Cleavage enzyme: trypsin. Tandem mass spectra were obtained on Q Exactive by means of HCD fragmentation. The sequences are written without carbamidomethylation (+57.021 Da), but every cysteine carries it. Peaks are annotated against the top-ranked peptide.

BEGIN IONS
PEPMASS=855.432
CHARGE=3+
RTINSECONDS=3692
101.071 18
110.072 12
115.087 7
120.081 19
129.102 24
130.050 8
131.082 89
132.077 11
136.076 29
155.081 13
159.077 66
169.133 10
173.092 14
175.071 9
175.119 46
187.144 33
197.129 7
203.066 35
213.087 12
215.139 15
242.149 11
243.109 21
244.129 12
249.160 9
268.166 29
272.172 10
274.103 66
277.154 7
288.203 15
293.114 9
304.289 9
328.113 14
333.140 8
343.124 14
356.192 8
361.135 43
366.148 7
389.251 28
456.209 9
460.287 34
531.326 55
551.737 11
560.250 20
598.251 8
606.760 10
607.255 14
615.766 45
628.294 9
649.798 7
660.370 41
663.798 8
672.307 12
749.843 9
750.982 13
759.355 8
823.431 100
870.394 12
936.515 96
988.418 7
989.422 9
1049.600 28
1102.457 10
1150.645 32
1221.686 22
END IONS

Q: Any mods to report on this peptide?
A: Negative.

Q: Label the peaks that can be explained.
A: y7 = 823.431, y8 = 936.515, a2 = 131.082, b3 = 274.103, b2 = 159.077, y5 = 531.326, y1 = 175.119, b12 2+ = 615.766, b4 = 361.135, y6 = 660.370, internal DS = 203.066, y4 = 460.287, internal TI-CO = 187.144, y10 = 1150.645, immonium Y = 136.076, y9 = 1049.600, y3 = 389.251, y11 = 1221.686, internal NQ = 243.109, immonium Q = 101.071, internal TI = 215.139, y2 = 288.203, b4-H2O = 343.124, b12-NH3 2+ = 607.255, internal TA = 173.092, internal PDD = 328.113, internal TA-H2O = 155.081, internal PD = 213.087, b13 2+ = 672.307, internal DK = 244.129, b11 2+ = 551.737, internal QL = 242.149, b12-H2O 2+ = 606.760, b11 = 1102.457, internal LY-CO = 249.160, internal DS-CO = 175.071, internal PDDK = 456.209, internal YE = 293.114, b15-NH3 2+ = 749.843, internal PDDKTA = 628.294, a4 = 333.140, internal NQL = 356.192, b13-NH3 2+ = 663.798, internal TI-H2O = 197.129, b10 = 988.418, internal LY = 277.154

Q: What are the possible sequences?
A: SADSPDDKTANQLATILYEAATLR
Conf.: secure

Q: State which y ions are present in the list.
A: y1, y2, y3, y4, y5, y6, y7, y8, y9, y10 and y11.

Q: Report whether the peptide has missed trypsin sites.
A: Number missed: 1, directly after K8.

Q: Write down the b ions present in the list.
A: b2, b3, b4, b10, b11, b12 and b13.